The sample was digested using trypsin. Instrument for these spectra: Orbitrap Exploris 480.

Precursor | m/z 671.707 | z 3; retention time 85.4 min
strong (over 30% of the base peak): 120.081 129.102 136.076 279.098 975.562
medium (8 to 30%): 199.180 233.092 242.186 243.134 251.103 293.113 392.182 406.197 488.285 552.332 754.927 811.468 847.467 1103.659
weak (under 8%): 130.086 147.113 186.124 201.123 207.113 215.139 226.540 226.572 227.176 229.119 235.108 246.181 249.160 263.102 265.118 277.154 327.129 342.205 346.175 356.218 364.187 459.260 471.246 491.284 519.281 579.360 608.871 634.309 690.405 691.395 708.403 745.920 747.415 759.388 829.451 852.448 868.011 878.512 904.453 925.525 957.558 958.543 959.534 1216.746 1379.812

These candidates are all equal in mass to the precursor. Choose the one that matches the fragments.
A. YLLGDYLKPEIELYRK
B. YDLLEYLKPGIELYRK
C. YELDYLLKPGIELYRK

B. Series b and y, matched ions: 5 for A, 19 for B and 13 for C.

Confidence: almost certain
Assignments: 147.113 [y1], 579.360 [y4], 708.403 [y5], 878.512 [y7], 975.562 [y8], 488.285 [y8 2+], 1103.659 [y9], 552.332 [y9 2+], 1216.746 [y10], 608.871 [y10 2+], 1379.812 [y11], 690.405 [y11 2+], 754.927 [y12 2+], 811.468 [y13 2+], 868.011 [y14 2+], 925.525 [y15 2+], 279.098 [b2], 392.182 [b3], 634.309 [b5], 129.102 [y1-H2O], 130.086 [y1-NH3], 957.558 [y8-H2O], 958.543 [y8-NH3], 745.920 [y12-H2O 2+], 251.103 [a2], 364.187 [a3], 199.180 [int LL-CO], 201.123 [int DL-CO], 215.139 [int LE-CO], 227.176 [int LL], 229.119 [int DL], 242.186 [int LK], 243.134 [int LE], 249.160 [int YL-CO], 265.118 [int EY-CO], 277.154 [int YL], 293.113 [int EY], 342.205 [int DLL], 356.218 [int LLE], 406.197 [int LEY], 471.246 [int DLLE], 519.281 [int LLEY], 136.076 [imm Y]